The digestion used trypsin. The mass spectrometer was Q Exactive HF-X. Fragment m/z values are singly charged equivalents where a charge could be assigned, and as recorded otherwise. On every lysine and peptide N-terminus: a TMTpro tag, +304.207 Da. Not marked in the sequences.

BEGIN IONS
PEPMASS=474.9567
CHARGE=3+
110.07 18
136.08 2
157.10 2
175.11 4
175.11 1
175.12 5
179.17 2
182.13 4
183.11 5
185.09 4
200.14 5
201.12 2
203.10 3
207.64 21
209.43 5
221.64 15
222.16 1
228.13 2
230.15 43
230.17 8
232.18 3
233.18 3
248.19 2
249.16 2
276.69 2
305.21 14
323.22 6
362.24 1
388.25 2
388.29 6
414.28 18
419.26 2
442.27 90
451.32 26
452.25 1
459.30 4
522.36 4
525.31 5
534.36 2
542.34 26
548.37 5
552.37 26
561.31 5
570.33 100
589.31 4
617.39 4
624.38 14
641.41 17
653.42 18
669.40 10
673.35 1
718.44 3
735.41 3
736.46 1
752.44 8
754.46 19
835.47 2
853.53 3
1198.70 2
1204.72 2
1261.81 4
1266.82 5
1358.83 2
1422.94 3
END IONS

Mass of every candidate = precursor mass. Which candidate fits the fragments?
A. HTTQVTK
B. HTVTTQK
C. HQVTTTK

Candidate C: HQVTTTK.

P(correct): 99%
Peaks accounted for: 110.07 [imm H], 175.11 [internal TT-CO], 183.11 [internal VT-H2O], 185.09 [internal TT-H2O], 200.14 [internal QV-CO], 201.12 [internal VT], 203.10 [internal TT], 221.64 [b1^2+], 228.13 [internal QV], 276.69 [y2^2+], 305.21 [whole tag], 414.28 [a1], 442.27 [b1], 451.32 [y1], 534.36 [y2-H2O], 542.34 [a2], 552.37 [y2], 570.33 [b2], 641.41 [a3], 653.42 [y3], 669.40 [b3], 736.46 [y4-H2O], 752.44 [b4-H2O], 754.46 [y4], 853.53 [y5]